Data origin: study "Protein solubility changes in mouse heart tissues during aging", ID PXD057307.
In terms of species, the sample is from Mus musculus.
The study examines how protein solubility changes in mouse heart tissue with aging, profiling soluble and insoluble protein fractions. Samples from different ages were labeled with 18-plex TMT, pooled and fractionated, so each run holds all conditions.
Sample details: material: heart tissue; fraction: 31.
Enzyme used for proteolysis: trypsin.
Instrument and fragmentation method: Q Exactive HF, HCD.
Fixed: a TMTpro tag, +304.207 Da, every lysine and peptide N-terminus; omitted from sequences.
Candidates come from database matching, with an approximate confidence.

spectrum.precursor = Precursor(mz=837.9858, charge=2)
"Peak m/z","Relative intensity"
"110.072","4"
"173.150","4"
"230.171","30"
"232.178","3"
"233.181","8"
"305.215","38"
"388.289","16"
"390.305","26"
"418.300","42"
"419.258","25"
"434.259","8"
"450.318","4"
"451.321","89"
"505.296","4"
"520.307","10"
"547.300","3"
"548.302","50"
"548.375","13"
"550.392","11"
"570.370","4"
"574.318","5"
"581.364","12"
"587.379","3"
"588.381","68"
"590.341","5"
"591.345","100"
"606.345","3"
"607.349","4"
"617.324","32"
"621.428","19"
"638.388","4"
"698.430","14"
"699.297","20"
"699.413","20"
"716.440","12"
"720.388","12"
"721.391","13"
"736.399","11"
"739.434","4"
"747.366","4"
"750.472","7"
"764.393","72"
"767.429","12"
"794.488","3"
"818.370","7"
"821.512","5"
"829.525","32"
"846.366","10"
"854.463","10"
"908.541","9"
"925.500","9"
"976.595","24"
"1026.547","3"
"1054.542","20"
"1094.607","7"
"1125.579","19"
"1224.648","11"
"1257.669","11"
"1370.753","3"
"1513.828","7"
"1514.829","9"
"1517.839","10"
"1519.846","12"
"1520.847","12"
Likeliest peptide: IYGESAEAVK (very strong, 99%)
Modifications: only the fixed ones
Theoretical neutral mass: 1673.9485 Da
Matched intensity: 34%
Backbone bonds with an ion: 9 of 9
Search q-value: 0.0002
Order taken from the database: none
Annotation: 305.215 [intact tag], 390.305 [a1+], 418.300 [b1+], 451.321 [y1+], 550.392 [y2+], 581.364 [b2+], 621.428 [y3+], 638.388 [b3+], 739.434 [a4+], 750.472 [y4+], 767.429 [b4+], 821.512 [y5+], 854.463 [b5+], 908.541 [y6+], 925.500 [b6+], 1026.547 [a7+], 1054.542 [b7+], 1094.607 [y8+], 1125.579 [b8+], 1224.648 [b9+], 1257.669 [y9+]